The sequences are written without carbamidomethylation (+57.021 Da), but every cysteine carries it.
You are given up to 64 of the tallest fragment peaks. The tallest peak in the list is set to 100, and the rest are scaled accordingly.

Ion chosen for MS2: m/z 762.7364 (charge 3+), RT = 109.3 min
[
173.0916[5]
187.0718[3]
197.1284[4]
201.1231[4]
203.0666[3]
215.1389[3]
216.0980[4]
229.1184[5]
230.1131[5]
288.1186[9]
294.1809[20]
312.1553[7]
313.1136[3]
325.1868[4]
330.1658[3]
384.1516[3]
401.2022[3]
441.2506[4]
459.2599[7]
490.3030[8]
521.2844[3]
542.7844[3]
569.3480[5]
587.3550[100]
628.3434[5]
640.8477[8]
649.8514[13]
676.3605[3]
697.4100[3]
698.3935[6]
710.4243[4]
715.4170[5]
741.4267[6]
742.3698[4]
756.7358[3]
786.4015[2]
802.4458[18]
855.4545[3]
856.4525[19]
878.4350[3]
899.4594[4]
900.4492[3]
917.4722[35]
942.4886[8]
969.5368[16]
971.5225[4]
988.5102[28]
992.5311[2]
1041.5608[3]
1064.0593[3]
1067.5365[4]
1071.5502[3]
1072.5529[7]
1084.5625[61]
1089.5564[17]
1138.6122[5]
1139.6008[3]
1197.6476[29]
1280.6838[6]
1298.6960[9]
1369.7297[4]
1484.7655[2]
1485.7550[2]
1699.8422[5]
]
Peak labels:
| m/z | ion |
|---|---|
| 294.18 | y2+ +FK |
| 197.13 | y3++ +V |
| 490.30 | y4+ +P |
| 587.36 | y5+ +P |
| 715.42 | y6+ +Q |
| 802.45 | y7+ +S |
| 917.47 | y8+ +D |
| 988.51 | y9+ +A |
| 1089.56 | y10+ +T |
| 230.11 | b2+ +(carb)-VS |
| 628.34 | b5+ +LER |
| 741.43 | b6+ +L |
| 856.45 | b7+ +D |
| 969.54 | b8+ +L |
| 1084.56 | b9+ +D |
| 542.78 | b9++ |
| 1197.65 | b10+ +L |
| 1298.70 | b11+ +T |
| 649.85 | b11++ |
| 1369.73 | b12+ +A |
| 1484.77 | b13+ +D |
| 786.40 | b14++ +S |
| 1699.84 | b15+ +Q |
| 698.39 | y6-NH3+ |
| 899.46 | y8-H2O+ |
| 900.45 | y8-NH3+ |
| 1071.55 | y10-H2O+ |
| 1064.06 | y19-NH3++ |
| 325.19 | b3-H2O+ |
| 1067.54 | b9-NH3+ |
| 1280.68 | b11-H2O+ |
| 640.85 | b11-H2O++ |
| 676.36 | b12-H2O++ |
| 756.74 | p-H2O+++ |
| 173.09 | internal-TA |
| 187.07 | internal-AD |
| 201.12 | internal-SL |
| 203.07 | internal-DS |
| 215.14 | internal-LT |
| 216.10 | internal-SQ |
| 229.12 | internal-LD |
| 288.12 | internal-TAD |
| 312.16 | internal-SLE-H2O |
| 330.17 | internal-SLE |
| 401.20 | internal-DLTA |
| 441.25 | internal-PPVF |
Likeliest peptide: (carb)-VSLERLDLDLTADSQPPVFK
Confidence in the match: very high, 99%
PTMs: carbamylation on the N-terminus | Elemental formula: C101H164N26O34 | Cleavages seen: 15 of 19 | Source protein: Transcription intermediary factor 1-beta (TRIM28, Q13263) | Position in protein: 488-507 | Neutral mass: 2285.187 Da

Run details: The sample derives from Homo sapiens. Sample conditions: strain: U2OS; treatment: hydroxyurea; time: 24 h; extract: His10-SUMO-2 conjugate purification (denaturing). Peptides were produced with trypsin as the protease. Dissociation method: HCD.